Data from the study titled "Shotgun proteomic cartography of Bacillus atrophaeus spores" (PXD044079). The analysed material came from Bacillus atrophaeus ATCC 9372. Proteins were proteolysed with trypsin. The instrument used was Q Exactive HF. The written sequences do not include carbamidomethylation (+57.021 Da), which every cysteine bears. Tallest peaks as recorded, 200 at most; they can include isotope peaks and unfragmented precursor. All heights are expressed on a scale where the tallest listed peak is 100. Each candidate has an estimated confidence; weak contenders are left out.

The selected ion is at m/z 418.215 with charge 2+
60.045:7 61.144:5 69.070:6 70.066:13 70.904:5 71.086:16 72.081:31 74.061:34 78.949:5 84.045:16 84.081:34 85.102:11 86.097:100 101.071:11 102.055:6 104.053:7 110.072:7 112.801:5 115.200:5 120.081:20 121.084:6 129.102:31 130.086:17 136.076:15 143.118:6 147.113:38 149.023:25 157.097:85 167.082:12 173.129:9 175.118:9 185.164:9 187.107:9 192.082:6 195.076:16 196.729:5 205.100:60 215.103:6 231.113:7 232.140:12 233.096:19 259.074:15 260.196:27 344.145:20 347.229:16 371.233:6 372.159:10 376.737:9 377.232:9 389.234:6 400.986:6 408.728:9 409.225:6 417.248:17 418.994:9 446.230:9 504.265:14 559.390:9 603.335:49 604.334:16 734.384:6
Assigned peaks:
y1 147.11
y2 260.20
y3 389.23
y4 504.27
y5 603.34
y6 734.38
b2 233.10
y1-18 129.10
y1-17 130.09
y3-18 371.23
a1 74.06
a2 205.10
VD-28 internal 187.11
VD internal 215.10
VDE internal 344.15
imm. V 72.08
imm. E-18 84.05
imm. K-17 84.08
imm. L/I 86.10
imm. E 102.06
imm. M 104.05
y5 isotope 604.33
Proposed peptides:
#1 TMVDELK, 0.99
Mods: none
Chemical formula: C35H62N8O13S
Calculated monoisotopic mass: 834.4157 Da
Backbone bonds with an ion: 6 of 6
Protein match: Alanine--tRNA ligase (alaS, A0ABN3ZBS1)
Neutral mass: 834.415 Da
Order taken from the database: none